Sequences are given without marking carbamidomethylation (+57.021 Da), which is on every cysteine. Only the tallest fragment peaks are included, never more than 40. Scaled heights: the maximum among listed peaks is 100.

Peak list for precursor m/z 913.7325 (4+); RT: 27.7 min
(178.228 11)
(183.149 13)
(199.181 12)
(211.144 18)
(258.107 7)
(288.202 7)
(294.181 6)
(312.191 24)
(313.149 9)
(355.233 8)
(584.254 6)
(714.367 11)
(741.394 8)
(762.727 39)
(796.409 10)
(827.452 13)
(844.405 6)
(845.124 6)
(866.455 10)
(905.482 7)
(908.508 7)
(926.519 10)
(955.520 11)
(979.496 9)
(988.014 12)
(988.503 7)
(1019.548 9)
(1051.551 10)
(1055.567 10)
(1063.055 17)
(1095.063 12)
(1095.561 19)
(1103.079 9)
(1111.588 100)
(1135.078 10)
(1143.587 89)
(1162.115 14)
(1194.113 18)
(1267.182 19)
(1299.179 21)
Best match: LLQETELVEPLTPSGAM[Oxidation]PNQAQMRILKETELR
Probability: 0.50
Runners-up: LLQETELVEPLTPSGAMPNQAQM[Oxidation]RILKETELR (0.40)
These differ only in where the modification sits.
Organism: Homo sapiens | Observed mass: 3650.901 Da
Fragment assignments, assuming the first:
  288.202 y2
  1051.551 y18^2
  1095.063 y19^2
  1143.587 y20^2
  762.727 y20^3
  1194.113 y21^2
  796.409 y21^3
  1299.179 y23^2
  866.455 y23^3
  355.233 b3
  714.367 b6
  827.452 b7
  926.519 b8
  1055.567 b9
  905.482 y15-NH3^2
  1019.548 y18-CH4SO^2
  1063.055 y19-CH4SO^2
  1111.588 y20-CH4SO^2
  1135.078 y20-NH3^2
  1162.115 y21-CH4SO^2
  1267.182 y23-CH4SO^2
  908.508 b8-H2O
  199.181 a2
  183.149 PL-CO internal
  211.144 PL internal
  258.107 QE internal
  294.181 PLT-H2O internal
  312.191 PLT internal
  313.149 PSGA internal
  1095.561 y19^2 M+1

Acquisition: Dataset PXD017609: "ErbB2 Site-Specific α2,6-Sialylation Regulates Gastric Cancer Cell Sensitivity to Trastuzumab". The material is from Homo sapiens. Sample details: material: ErbB2 immunoprecipitate, gel band. Cleavage enzyme: trypsin. The instrument in this experiment was Orbitrap Fusion; ions were fragmented by HCD.